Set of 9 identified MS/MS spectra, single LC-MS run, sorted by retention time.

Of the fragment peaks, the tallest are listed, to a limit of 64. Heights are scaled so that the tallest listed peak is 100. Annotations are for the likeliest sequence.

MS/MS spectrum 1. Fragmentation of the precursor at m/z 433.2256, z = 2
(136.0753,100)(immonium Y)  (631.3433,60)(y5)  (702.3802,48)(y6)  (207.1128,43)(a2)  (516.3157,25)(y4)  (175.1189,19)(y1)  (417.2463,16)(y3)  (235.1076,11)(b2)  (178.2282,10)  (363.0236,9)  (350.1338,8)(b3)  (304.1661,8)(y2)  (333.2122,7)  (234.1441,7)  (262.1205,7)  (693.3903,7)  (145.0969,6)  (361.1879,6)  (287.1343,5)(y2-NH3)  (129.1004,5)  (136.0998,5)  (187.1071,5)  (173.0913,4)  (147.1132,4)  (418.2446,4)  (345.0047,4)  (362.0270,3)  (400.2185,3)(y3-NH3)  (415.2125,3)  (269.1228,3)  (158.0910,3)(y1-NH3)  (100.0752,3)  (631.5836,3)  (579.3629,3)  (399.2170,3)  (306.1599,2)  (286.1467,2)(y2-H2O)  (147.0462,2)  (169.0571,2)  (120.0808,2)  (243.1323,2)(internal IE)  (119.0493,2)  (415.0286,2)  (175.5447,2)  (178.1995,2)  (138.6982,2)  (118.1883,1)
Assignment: YADVIER
Confidence in the match: 99%
Other contenders: n/a
Error: +2.9 ppm
Matched intensity: 73%
Protein match: Uncharacterized protein (I4F81_008171, A0ACC3C641)

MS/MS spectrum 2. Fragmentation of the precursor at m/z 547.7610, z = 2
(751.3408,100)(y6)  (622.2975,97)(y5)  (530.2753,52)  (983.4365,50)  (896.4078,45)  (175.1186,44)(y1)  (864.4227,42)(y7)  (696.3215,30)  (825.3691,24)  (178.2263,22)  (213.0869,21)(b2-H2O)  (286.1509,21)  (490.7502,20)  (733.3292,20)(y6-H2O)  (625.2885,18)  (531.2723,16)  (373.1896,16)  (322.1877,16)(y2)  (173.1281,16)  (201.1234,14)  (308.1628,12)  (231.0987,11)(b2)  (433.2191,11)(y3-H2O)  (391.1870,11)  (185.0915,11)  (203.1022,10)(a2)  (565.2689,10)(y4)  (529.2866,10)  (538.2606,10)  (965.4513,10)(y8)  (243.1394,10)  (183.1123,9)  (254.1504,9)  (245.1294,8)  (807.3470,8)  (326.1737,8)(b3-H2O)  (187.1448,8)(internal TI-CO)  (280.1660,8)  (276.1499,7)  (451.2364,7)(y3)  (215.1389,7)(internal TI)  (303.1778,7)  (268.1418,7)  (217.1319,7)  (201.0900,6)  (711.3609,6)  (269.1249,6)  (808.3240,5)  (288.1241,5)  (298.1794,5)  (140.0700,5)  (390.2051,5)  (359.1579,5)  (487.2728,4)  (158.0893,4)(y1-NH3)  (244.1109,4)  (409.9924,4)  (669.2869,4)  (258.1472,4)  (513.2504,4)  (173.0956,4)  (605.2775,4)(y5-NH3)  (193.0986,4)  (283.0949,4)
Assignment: ETIEGNEFR
Confidence in the match: 99%
Other contenders: n/a
Error: +3.1 ppm
Matched intensity: 43%

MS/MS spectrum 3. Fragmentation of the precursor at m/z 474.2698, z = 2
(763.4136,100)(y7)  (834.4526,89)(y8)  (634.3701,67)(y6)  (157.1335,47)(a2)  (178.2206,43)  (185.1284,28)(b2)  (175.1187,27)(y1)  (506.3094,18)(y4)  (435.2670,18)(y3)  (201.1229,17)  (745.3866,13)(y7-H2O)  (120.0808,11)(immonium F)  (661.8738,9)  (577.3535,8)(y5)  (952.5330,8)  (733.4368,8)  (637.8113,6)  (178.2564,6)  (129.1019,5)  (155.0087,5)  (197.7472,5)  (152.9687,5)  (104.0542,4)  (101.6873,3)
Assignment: IAEGAAFIR
Confidence in the match: 99%
Other contenders: n/a
Error: +1.5 ppm
Matched intensity: 77%
Protein match: Uncharacterized protein (I4F81_008778, A0ACC3C852)

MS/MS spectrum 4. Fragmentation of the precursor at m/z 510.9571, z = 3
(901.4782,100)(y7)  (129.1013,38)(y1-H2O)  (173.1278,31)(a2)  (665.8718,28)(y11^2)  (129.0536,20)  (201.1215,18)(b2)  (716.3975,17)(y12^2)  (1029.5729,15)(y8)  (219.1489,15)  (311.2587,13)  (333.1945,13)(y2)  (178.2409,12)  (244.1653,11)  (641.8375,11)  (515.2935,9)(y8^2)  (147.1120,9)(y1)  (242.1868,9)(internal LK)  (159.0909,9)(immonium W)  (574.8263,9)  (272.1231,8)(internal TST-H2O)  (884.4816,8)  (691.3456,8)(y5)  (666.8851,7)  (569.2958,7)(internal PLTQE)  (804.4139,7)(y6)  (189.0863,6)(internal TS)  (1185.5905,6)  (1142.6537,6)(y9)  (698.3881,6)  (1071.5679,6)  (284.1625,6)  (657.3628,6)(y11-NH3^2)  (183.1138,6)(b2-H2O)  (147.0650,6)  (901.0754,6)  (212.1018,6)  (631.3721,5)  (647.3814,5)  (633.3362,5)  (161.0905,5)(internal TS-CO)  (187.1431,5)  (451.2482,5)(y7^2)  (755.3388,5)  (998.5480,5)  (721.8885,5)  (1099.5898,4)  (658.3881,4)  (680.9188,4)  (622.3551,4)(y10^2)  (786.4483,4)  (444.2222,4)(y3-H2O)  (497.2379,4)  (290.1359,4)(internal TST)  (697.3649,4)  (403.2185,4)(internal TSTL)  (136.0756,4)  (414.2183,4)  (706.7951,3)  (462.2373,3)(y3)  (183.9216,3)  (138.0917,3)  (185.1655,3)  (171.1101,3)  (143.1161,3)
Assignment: VTSTLKPLTQEWK
Confidence in the match: 99%
Other contenders: n/a
Error: +2.7 ppm
Matched intensity: 62%
Protein match: Uncharacterized protein (I4F81_001470, A0ACC3BLM8)

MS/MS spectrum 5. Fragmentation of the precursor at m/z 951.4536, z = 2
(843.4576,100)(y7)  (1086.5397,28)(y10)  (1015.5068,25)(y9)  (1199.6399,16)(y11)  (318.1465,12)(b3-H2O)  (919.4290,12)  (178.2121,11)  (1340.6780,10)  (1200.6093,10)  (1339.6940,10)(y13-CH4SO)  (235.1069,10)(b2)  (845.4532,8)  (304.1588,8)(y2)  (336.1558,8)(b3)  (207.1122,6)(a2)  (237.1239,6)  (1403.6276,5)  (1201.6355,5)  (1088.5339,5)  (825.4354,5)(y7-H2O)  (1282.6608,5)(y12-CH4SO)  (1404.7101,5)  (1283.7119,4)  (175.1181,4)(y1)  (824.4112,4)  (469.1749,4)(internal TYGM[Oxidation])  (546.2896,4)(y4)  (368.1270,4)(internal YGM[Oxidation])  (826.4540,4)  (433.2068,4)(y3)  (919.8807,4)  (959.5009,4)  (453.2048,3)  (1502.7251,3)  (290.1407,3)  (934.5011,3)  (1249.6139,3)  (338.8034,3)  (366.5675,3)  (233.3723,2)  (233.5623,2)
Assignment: YATYGM[Oxidation]LAGDPSILEER
Confidence in the match: 99%
Other contenders: n/a
Error: +2.6 ppm
Matched intensity: 67%

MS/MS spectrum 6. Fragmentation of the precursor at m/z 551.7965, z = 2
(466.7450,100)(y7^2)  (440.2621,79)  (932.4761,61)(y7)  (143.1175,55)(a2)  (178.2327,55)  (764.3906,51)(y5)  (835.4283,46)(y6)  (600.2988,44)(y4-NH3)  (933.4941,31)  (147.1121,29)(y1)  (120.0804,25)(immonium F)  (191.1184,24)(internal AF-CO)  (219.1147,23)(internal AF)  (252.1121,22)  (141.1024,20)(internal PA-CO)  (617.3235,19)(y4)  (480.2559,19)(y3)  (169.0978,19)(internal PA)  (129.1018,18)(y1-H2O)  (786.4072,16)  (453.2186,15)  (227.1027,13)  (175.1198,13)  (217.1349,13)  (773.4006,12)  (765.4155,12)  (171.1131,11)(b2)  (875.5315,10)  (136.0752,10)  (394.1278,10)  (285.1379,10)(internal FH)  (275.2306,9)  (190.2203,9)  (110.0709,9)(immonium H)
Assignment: AVPAFHFWK
Confidence in the match: 99%
Other contenders: n/a
Error: +2.2 ppm
Matched intensity: 64%
Protein match: Uncharacterized protein (I4F81_004241, A0ACC3BUM6)

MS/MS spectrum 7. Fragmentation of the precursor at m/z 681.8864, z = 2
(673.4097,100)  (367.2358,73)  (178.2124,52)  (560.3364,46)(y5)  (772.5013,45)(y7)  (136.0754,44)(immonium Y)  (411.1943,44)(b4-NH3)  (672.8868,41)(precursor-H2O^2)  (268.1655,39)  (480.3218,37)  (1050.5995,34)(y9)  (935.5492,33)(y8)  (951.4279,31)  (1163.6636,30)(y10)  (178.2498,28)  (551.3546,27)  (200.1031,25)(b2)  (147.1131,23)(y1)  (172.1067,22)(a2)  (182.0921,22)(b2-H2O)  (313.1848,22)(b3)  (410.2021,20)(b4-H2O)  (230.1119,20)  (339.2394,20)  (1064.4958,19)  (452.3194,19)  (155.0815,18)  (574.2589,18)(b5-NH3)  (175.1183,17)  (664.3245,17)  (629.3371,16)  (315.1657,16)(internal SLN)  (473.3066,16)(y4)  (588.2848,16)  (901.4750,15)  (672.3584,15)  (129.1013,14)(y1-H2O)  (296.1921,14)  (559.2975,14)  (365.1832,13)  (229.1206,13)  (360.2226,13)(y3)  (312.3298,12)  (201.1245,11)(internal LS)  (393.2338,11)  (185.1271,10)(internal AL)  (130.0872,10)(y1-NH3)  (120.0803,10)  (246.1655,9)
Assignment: QALDYVLSLNVK
Confidence in the match: 99%
Other contenders: n/a
Error: +2.0 ppm
Matched intensity: 45%
Protein match: Uncharacterized protein (I4F81_011696, A0ACC3CGJ1)

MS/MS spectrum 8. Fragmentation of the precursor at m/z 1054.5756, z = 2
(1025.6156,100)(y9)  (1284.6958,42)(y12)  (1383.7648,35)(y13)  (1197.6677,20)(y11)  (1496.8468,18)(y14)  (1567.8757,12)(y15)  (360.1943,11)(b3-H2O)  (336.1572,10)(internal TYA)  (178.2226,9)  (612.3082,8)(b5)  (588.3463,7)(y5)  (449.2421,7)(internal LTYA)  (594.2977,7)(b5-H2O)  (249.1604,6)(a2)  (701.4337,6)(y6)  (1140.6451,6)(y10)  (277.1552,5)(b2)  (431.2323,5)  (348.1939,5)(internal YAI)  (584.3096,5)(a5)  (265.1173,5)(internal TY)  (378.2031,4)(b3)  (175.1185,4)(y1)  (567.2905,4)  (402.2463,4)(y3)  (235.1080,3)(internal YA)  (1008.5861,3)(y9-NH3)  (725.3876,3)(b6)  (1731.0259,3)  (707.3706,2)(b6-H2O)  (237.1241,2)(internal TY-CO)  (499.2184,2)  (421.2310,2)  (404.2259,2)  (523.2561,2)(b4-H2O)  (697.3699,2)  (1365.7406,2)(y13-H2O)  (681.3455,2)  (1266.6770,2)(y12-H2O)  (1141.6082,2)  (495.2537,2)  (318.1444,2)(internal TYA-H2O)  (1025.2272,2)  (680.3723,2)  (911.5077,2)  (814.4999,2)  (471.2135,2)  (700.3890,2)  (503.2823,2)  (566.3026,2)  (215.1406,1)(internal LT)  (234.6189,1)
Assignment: YLTYAIVSGDPNILSVNIR
Confidence in the match: 99%
Other contenders: n/a
Error: +2.5 ppm
Matched intensity: 88%

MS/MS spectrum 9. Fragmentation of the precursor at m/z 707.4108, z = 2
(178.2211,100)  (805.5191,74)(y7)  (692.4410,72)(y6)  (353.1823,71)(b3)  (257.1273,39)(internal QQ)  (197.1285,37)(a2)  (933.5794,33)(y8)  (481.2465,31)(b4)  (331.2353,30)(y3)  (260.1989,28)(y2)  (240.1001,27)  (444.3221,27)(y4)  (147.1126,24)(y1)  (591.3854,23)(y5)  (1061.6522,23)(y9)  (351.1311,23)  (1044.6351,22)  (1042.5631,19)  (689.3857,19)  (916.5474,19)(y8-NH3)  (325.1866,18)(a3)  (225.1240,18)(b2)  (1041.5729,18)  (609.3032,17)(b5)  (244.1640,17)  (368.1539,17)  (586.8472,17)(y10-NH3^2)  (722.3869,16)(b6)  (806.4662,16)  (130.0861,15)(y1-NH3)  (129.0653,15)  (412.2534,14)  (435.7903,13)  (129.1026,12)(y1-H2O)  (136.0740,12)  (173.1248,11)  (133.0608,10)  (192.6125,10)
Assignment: [Gln->pyro-Glu]-QIQQQITFLALK
Confidence in the match: 99%
Other contenders: n/a
Error: +3.0 ppm
Matched intensity: 64%

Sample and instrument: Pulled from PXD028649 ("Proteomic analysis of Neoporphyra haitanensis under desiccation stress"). The sample analysed here came from Pyropia haitanensis. Freeze-dried thalli lysed in SDT buffer, acetone-precipitated, trypsin-digested, desalted; peptides fractionated and analysed by nano-LC (Easy-nLC 1200, PepMap C18) MS/MS on an Orbitrap Fusion Lumos; label-free quantification. Sample details: material: thalli; treatment: hydrated (control). The proteins underwent trypsin digestion. Tandem mass spectra were obtained on Orbitrap Fusion Lumos by means of HCD fragmentation.